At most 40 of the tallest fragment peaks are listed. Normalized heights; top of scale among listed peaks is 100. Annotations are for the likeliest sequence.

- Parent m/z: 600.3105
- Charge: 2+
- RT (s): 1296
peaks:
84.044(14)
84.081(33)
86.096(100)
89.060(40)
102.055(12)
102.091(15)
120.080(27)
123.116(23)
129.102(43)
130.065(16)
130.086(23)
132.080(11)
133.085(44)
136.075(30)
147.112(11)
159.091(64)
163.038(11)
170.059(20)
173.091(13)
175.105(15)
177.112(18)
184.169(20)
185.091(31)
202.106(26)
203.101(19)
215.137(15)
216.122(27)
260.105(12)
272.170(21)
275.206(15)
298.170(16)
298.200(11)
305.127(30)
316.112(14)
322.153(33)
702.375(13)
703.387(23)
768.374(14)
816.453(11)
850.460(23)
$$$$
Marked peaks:
84.04,imm E-H2O
84.08,imm K-NH3
86.10,imm L/I
102.06,imm E
120.08,imm F
129.10,y1-H2O
130.09,y1-NH3
136.08,imm Y
147.11,y1
159.09,imm W
275.21,y2
316.11,int. GEE
322.15,a2
703.39,y6
850.46,y7
Shortlist:
1. WYFGEELKK	70%

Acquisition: Protease for the digest: trypsin. Fragmented using HCD.